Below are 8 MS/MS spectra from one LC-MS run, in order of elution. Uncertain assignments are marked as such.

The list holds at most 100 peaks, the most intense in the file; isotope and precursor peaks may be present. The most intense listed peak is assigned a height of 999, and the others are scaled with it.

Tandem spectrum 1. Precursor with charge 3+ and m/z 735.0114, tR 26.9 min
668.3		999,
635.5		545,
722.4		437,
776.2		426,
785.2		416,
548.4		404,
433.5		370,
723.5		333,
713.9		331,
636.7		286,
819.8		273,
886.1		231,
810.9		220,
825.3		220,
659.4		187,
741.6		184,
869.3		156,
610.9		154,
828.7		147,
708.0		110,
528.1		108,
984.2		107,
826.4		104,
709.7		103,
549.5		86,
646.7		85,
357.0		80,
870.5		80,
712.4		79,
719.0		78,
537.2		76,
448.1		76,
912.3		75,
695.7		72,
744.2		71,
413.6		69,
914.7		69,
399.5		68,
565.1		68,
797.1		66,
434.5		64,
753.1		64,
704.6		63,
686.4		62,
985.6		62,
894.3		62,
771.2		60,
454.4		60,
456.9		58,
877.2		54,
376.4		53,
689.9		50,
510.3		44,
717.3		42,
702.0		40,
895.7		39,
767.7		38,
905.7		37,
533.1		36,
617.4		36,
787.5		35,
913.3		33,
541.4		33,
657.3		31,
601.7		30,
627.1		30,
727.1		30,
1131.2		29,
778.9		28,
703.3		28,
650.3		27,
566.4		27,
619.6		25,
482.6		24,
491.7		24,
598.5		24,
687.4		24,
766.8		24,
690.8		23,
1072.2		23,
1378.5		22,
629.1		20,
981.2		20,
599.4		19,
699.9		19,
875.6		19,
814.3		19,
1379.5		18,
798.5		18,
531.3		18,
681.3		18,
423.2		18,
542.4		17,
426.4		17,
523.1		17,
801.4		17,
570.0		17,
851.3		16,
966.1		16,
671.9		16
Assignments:
376.4,y1 +K(tmt)
433.5,y2 +G
548.4,y3 +N(deam)
635.5,y4 +S
722.4,y5 +S
869.3,y6 +F
984.2,y7 +D
566.4,y8 2+ +M(ox)
646.7,y9 2+ +C(cam)
1378.5,y10 +S
689.9,y10 2+
454.4,b2 +(tmt)-SH
541.4,b3 +S
598.5,b4 +G
712.4,b5 +N
357.0,b5 2+
825.3,b6 +I
668.3,b10 2+
741.6,b11 2+ +F
785.2,b12 2+ +S
828.7,b13 2+ +S
886.1,b14 2+ +N(deam)
617.4,y4-H2O
528.1,b8-H2O 2+ or b8-NH3 2+
819.8,b13-NH3 2+ or b13-H2O 2+
434.5,y2 isotope
549.5,y3 isotope
636.7,y4 isotope
826.4,b6 isotope
870.5,y6 isotope
1379.5,y10 isotope
Proposed sequence: (tmt)-SHSGNISC(cam)M(ox)DFSSN(deam)GK(tmt) (0.99)
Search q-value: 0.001; Residues the ladder does not order: S1-H2

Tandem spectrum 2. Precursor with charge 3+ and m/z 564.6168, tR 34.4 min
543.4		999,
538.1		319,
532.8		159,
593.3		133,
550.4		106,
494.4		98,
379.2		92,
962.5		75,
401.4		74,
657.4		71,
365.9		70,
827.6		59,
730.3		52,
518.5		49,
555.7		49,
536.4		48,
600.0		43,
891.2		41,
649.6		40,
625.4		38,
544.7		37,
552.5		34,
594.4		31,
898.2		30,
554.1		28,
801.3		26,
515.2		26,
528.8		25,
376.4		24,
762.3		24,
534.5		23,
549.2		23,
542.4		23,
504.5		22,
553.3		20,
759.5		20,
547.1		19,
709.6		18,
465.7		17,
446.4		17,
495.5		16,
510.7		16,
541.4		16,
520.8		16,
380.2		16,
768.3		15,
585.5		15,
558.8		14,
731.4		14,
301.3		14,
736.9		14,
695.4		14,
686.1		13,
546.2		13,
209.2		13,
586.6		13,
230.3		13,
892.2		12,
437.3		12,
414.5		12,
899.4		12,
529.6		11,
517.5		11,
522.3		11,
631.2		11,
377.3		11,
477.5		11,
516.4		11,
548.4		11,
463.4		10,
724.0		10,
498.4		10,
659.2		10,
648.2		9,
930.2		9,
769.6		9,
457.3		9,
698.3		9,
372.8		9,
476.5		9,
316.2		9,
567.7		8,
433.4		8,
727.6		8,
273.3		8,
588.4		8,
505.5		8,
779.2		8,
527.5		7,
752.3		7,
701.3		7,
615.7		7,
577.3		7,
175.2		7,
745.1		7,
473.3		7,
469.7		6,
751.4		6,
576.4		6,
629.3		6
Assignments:
379.2,y3 +GFR
494.4,y4 +N(deam)
593.3,y5 +V
730.3,y6 +H
365.9,y6 2+
801.3,y7 +A
401.4,y7 2+
762.3,b5
962.5,b7 +EA
550.4,b8 2+ +H
600.0,b9 2+ +V
657.4,b10 2+ +N(deam)
759.5,b12 2+ +GF
380.2,y3 isotope
495.5,y4 isotope
731.4,y6 isotope
Proposed sequence: (tmt)-M(ox)QGSLEAHVN(deam)GFR (0.98)
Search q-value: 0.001; Residues the ladder does not order: M1-L5, G11-F12

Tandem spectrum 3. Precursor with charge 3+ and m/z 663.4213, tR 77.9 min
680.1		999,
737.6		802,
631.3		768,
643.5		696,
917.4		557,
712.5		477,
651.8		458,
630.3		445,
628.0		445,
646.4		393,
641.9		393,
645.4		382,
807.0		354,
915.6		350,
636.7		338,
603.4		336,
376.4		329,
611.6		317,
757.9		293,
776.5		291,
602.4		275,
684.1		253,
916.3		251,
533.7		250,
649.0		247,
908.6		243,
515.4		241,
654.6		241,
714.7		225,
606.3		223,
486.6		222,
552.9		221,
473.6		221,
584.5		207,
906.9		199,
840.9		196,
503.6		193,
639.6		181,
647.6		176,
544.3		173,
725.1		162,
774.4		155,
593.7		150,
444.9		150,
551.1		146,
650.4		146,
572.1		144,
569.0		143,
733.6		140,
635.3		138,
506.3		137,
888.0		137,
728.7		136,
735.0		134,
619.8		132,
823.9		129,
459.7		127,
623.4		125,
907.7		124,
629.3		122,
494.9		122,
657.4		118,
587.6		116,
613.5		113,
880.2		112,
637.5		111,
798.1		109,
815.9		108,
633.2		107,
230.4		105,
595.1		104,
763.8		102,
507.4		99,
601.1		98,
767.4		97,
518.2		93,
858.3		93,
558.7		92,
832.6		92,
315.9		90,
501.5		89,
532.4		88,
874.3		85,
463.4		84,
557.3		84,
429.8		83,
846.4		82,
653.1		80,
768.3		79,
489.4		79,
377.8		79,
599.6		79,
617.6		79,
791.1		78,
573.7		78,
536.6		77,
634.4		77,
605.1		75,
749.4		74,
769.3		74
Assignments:
376.4,y1 +K(tmt)
733.6,y2 +K(tmt)
846.4,y3 +L
917.4,y4 +A
595.1,y7 2+ +SLA
651.8,y8 2+ +L
680.1,y9 2+ +G
737.6,y10 2+ +N(deam)
630.3,b3 +(tmt)-ERN(deam)
536.6,b8 2+
807.0,b11 2+ +ALK(tmt)
Proposed sequence: (tmt)-ERN(deam)GLSLAALK(tmt)K(tmt) (0.98)
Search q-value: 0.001; Residues the ladder does not order: E1-R2, S6-A8

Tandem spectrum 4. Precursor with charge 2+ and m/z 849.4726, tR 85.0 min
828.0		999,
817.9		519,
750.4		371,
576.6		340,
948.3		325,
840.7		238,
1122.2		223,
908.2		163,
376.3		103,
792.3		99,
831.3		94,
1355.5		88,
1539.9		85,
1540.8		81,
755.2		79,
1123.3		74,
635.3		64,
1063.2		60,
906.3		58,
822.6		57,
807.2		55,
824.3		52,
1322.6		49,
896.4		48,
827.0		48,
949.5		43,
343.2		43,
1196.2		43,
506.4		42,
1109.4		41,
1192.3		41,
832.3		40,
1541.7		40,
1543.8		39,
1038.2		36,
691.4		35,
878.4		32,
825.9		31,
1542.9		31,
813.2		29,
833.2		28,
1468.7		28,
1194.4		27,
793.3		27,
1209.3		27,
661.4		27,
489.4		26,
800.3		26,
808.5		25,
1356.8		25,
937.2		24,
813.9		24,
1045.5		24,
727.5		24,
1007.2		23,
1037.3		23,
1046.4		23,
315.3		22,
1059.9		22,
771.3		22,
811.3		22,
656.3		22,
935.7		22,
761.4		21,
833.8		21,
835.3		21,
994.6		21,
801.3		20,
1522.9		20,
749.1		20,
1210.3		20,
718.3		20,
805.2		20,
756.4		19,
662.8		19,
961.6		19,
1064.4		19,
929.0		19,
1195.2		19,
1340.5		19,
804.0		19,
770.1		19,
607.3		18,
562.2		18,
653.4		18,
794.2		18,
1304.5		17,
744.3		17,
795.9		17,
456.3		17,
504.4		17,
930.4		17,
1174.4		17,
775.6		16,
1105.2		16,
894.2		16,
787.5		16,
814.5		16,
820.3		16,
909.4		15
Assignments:
376.3,y1 +K(tmt)
489.4,y2 +L
576.6,y3 +S
691.4,y4 +D
792.3,y5 +T
948.3,y7 +GV
1355.5,y10 +YEN(deam)
343.2,b1 +(tmt)-L
635.3,b3 +YE
750.4,b4 +N(deam)
807.2,b5 +G
906.3,b6 +V
1007.2,b7 +T
1122.2,b8 +D
1322.6,b10 +SL
1045.5,y8-H2O
878.4,a6
840.7,precursor-H2O 2+
793.3,y5 isotope
949.5,y7 isotope
1123.3,b8 isotope
Proposed sequence: (tmt)-LYEN(deam)GVTDSLK(tmt) (0.99)
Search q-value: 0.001; Residues the ladder does not order: Y2-E3

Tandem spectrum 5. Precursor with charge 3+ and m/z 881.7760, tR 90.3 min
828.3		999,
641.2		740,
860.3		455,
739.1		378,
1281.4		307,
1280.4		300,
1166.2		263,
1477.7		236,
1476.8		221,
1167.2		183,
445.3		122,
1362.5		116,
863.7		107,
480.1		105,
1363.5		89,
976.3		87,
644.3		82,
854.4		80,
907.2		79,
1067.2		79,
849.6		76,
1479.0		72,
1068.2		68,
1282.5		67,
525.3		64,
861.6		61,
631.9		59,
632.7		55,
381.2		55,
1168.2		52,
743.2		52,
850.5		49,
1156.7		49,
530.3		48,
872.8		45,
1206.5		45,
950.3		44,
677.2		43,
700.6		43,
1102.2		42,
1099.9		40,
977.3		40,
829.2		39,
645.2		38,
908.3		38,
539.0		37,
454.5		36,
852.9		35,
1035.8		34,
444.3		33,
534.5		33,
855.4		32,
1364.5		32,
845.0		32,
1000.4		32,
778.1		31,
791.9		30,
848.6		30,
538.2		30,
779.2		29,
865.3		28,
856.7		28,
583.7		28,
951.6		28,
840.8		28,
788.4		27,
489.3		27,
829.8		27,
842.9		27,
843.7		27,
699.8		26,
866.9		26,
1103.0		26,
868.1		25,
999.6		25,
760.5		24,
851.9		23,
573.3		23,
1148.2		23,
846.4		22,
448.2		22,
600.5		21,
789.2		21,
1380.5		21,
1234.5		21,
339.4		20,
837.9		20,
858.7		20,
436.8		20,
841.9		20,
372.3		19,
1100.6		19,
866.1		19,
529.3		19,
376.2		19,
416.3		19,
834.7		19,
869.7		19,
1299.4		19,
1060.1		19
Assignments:
644.3,y6
743.2,y7 +V
1280.4,y12
641.2,y12 2+
1476.8,y14 +PV
739.1,y14 2+
788.4,y15 2+ +V
677.2,b4
778.1,b5 +T
907.2,b6 +E
1067.2,b7 +C(cam)
1166.2,b8 +V
1362.5,b10 +PV
950.3,b15 2+
1099.9,b18 2+ +VAE
1234.5,b21 2+ +IVG
645.2,y6 isotope
908.3,b6 isotope
1068.2,b7 isotope
1167.2,b8 isotope
1363.5,b10 isotope
1477.7,y14 isotope
Proposed sequence: (tmt)-SVNM(ox)TEC(cam)VPVPSSEHVAEIVGR isolated at M+1 (0.99)
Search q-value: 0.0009; Residues the ladder does not order: S1-M4, P9-V10, P11-H15, A17-E18, I19-G21

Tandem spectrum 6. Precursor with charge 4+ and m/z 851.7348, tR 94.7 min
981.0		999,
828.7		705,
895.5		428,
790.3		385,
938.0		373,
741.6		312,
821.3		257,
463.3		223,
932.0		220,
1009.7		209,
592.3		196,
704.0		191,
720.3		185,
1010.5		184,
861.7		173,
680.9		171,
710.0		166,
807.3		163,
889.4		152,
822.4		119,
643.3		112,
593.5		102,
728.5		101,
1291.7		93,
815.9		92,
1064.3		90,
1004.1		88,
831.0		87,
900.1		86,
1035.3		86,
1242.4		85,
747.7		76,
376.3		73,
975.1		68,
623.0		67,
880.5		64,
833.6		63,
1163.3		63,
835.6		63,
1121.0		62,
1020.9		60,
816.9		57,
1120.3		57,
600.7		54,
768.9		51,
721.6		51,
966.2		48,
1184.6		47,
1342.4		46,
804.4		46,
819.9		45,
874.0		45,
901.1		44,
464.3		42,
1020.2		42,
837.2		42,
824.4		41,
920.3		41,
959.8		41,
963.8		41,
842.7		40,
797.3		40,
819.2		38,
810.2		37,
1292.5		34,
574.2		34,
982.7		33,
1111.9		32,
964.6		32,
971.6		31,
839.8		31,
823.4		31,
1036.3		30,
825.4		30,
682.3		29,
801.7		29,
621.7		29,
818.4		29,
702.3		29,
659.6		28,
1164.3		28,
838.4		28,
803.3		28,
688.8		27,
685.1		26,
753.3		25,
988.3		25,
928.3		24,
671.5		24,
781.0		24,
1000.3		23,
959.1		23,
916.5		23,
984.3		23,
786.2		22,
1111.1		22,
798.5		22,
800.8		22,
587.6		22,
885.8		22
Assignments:
376.3,y1 +K(tmt)
463.3,y2 +S
592.3,y3 +E
720.3,y4 +Q
821.3,y5 +T
1035.3,y7 +DV
728.5,b7 2+
900.1,b10 2+ +PM(ox)V
643.3,b11 3+ +Q
680.9,b12 3+ +L
1064.3,b13 2+ +S
710.0,b13 3+
790.3,b15 3+ +IQ
1242.4,b16 2+ +D
828.7,b16 3+
1291.7,b17 2+ +V
861.7,b17 3+
895.5,b18 3+ +T
938.0,b19 3+ +Q
981.0,b20 3+ +E
464.3,y2 isotope
593.5,y3 isotope
822.4,y5 isotope
1036.3,y7 isotope
Proposed sequence: (tmt)-K(tmt)GNK(tmt)EPNPM(ox)VQLSIQDVTQESK(tmt) isolated at M+1 (0.90) / (tmt)-K(tmt)GNK(tmt)EPNP(ox)MVQLSIQDVTQESK(tmt) isolated at M+1 (0.05)
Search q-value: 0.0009; Residues the ladder does not order: K1-N7, P8-V10, I14-Q15

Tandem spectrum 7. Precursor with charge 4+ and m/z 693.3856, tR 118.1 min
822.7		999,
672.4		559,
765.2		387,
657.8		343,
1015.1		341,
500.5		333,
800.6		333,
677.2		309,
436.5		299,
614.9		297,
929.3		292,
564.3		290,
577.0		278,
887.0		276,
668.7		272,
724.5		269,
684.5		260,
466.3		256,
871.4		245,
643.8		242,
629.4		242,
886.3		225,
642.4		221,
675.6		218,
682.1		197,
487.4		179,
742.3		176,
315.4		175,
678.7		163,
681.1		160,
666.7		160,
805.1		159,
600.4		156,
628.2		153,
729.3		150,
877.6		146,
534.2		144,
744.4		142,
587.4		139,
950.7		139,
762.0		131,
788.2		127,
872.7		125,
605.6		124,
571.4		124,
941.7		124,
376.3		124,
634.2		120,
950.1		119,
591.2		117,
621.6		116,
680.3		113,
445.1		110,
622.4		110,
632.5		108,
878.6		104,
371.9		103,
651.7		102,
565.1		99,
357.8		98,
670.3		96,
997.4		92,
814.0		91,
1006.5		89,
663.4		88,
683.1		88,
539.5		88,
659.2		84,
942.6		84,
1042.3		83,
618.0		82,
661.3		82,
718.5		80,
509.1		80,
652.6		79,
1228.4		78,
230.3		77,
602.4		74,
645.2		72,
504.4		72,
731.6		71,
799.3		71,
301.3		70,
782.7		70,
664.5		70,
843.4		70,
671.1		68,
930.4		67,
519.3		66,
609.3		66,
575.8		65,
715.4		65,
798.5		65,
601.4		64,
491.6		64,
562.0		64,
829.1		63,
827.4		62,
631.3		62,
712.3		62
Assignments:
487.4,y4
600.4,y5 +I
729.3,y6 +E
929.3,y8 +EA
765.2,y11 2+ +K(tmt)EI
822.7,y12 2+ +N(deam)
950.7,y14 2+ +QQ
1015.1,y15 2+ +E
677.2,y15 3+
466.3,b2 +(tmt)-VH
629.4,b3 +Y
315.4,b3 2+
742.3,b4 +L
371.9,b4 2+
871.4,b5 +E
436.5,b5 2+
500.5,b6 2+ +Q
564.3,b7 2+ +Q
657.8,b12 3+
712.3,y6-NH3
301.3,a1
724.5,b4-H2O or b14 3+
800.6,y7 or b9 2+
930.4,y8 isotope
Proposed sequence: (tmt)-VHYLEQQN(deam)K(tmt)EIEAEIQALR (0.95)
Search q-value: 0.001; Residues the ladder does not order: V1-H2, K9-I11, Q16-R19

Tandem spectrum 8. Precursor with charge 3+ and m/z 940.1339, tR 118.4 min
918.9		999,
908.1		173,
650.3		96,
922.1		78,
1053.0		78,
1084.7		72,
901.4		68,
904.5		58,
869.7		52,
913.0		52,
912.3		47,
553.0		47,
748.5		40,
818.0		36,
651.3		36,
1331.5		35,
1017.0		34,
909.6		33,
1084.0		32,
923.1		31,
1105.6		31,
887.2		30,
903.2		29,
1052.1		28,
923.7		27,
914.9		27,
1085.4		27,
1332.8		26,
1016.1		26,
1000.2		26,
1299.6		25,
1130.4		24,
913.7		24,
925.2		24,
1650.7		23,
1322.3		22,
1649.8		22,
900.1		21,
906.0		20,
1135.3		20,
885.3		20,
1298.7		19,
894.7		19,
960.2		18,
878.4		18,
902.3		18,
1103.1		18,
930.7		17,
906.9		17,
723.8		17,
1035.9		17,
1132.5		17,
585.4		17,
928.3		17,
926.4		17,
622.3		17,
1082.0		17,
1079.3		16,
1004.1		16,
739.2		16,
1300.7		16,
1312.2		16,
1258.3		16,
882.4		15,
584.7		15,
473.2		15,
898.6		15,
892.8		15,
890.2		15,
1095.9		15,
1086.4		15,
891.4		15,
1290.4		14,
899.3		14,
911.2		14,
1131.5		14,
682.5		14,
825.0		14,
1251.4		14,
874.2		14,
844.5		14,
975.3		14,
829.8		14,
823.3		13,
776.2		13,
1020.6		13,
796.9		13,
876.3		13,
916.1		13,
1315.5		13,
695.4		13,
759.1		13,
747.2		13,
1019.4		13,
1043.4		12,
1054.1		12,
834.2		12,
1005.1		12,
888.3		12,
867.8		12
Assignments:
904.5,y5
1084.7,y16 2+
650.3,b4
1649.8,b13
1322.3,b19 2+
651.3,b4 isotope
1650.7,b13 isotope
Proposed sequence: (tmt)-SGFEPPGDIEFEDYTQPM(ox)K(tmt)R isolated at M+1 (0.75) / (tmt)-SGFEPPGDIEFEDYTQP(ox)MK(tmt)R isolated at M+1 (0.05)

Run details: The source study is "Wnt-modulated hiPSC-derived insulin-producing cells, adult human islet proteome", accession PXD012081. Biological source: Homo sapiens. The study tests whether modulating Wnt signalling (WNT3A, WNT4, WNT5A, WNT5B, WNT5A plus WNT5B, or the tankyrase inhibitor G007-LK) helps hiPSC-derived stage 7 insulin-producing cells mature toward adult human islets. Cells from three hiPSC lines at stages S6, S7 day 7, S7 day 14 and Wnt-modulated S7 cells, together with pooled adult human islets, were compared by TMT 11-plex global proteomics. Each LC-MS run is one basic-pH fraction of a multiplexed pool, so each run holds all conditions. Conditions of this sample: run type: fraction series; material: hiPSC-derived pancreatic endocrine cells and adult pancreatic islets (mixed in TMT pool); extract: basic pH reversed-phase peptide fraction. Digestion was done with trypsin. Instrument = Orbitrap Fusion; fragmentation = CID. Fragment m/z values are accurate only to about 0.5.